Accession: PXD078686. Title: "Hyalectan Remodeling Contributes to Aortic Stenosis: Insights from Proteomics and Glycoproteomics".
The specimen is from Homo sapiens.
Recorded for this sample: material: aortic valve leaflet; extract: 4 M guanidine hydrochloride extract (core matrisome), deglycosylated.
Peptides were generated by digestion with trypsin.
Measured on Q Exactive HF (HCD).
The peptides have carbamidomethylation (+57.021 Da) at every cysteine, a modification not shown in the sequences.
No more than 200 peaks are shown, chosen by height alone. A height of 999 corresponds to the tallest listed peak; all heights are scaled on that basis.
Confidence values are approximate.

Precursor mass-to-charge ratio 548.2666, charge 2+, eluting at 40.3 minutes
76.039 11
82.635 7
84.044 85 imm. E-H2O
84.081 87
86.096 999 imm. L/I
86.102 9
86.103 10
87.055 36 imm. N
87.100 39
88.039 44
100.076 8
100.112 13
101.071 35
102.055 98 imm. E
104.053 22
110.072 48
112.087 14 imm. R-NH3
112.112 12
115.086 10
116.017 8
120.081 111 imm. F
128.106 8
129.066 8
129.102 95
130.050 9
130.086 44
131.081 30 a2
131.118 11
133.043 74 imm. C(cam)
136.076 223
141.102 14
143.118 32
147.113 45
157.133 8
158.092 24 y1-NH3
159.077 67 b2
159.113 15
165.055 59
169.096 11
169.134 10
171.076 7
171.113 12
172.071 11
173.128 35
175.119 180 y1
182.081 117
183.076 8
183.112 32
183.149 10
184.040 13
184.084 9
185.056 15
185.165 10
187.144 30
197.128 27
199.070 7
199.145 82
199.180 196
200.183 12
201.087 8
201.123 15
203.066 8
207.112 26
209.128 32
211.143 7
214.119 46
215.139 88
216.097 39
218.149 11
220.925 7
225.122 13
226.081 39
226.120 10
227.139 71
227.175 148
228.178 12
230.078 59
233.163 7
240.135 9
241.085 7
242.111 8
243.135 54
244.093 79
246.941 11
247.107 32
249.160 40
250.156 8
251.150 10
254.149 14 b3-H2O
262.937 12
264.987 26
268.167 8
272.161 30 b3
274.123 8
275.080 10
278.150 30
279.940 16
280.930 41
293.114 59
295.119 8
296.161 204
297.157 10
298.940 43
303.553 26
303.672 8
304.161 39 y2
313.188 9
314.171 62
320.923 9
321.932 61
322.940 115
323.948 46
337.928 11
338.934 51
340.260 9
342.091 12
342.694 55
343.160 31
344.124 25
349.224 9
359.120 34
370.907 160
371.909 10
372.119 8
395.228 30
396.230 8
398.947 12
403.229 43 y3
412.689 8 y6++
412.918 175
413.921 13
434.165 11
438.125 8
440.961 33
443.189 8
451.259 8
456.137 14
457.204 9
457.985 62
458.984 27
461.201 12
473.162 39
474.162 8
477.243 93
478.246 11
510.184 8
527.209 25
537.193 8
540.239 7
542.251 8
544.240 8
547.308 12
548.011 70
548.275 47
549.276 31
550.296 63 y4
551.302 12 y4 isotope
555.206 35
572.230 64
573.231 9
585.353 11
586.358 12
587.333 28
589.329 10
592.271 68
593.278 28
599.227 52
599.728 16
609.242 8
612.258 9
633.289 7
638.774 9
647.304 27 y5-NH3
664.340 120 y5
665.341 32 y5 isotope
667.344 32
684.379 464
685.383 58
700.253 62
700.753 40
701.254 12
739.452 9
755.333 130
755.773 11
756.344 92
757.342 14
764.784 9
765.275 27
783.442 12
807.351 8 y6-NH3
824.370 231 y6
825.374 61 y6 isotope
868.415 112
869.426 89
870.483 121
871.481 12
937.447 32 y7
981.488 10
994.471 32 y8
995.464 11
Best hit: TGLCNFVER, 0.99
Precursor error: +0.7 ppm
Explained intensity: 28%
Bonds covered: 8 of 8
Specificity: one end was not made by the enzyme
Residues whose order the peaks leave open: none